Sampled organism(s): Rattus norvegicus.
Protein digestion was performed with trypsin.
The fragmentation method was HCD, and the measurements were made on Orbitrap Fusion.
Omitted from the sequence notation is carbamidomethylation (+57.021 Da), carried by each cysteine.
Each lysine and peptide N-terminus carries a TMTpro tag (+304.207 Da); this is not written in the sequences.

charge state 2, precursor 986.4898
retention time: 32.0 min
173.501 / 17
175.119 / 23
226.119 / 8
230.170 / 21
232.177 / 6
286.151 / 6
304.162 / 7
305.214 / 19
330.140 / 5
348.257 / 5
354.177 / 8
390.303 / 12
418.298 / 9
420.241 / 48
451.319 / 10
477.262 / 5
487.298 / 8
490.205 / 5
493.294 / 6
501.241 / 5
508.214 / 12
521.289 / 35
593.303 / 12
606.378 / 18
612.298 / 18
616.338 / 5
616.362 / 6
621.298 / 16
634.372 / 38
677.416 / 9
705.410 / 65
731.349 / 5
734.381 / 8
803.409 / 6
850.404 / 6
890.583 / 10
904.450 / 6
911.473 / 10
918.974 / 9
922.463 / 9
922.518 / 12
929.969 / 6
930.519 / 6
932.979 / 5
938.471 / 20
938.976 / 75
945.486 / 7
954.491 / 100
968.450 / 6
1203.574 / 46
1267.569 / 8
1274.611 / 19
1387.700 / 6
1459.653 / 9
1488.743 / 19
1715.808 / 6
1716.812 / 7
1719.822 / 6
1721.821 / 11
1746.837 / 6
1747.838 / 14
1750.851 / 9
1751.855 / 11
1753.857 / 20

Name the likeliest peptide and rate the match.
DTIAPQQSYVNM(ox)ER - firm, 99%

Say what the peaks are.
y1 +R = 175.119 | y2 +E = 304.162 | y10 = 1267.569 | b1 +D = 420.241 | b2 +T = 521.289 | b3 +I = 634.372 | b4 +A = 705.410 | b6 +PQ = 930.519 | y2-H2O = 286.151 | y4-CH4SO = 501.241 | y7-CH4SO = 850.404 | y10-CH4SO = 1203.574 | y11-CH4SO = 1274.611 | y12-CH4SO = 1387.700 | y13-CH4SO = 1488.743 | b3-H2O = 616.362 | a2 = 493.294 | a3 = 606.378 | a4 = 677.416 | parent-CH4SO++ = 954.491 | internal-PQQ = 354.177 | intact tag = 305.214